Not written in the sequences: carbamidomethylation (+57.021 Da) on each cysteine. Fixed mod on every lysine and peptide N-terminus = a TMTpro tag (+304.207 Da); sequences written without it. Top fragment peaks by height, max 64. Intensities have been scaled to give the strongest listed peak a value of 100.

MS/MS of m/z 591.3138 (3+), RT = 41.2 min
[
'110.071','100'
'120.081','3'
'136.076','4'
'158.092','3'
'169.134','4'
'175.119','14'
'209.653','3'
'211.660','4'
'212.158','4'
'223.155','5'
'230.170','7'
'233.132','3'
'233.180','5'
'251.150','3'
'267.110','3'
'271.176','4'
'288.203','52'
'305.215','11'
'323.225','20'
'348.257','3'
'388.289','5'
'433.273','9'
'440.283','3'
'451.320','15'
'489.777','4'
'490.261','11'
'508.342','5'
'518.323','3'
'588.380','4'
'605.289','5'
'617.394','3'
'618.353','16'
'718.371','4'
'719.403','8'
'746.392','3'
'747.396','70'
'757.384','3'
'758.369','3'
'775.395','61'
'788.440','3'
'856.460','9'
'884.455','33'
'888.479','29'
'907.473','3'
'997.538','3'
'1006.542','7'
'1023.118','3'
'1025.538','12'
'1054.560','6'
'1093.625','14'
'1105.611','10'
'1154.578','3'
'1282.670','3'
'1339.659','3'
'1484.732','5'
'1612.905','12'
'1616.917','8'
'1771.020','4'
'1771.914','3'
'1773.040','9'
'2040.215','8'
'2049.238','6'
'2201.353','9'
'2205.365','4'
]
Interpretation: QNAEHIGLDSDLR, firm, 99%
Molecular formula: C68[13C]7H123N21[15N]2O26 | Intensity explained: 70% | Backbone bonds with an ion: 10 of 12 | Neutral mass: 1770.920 Da
Peak annotations: 110.071 -> immonium H, 158.092 -> y1-NH3, 175.119 -> y1, 223.155 -> internal HI-CO, 251.150 -> internal HI, 267.110 -> internal EH, 271.176 -> y2-NH3, 288.203 -> y2, 305.215 -> whole tag, 433.273 -> b1, 490.261 -> y4, 605.289 -> y5, 618.353 -> b3, 718.371 -> y6, 719.403 -> a4, 747.396 -> b4, 757.384 -> y7-H2O, 758.369 -> y7-NH3, 775.395 -> y7, 856.460 -> a5, 884.455 -> b5, 888.479 -> y8, 997.538 -> b6, 1025.538 -> y9, 1054.560 -> b7, 1154.578 -> y10, 1282.670 -> b9, 1339.659 -> y12, 1484.732 -> b11

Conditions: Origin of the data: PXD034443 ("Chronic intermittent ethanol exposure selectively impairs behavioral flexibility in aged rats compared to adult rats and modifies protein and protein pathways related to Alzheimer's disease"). The sample material stems from Rattus norvegicus. Sample details: material: hippocampus; time: aged (70 weeks old at start); tmt mix: ethanol gavage and water gavage rats; fraction: 11. The digesting enzyme was trypsin. The peptides were measured on Q Exactive HF.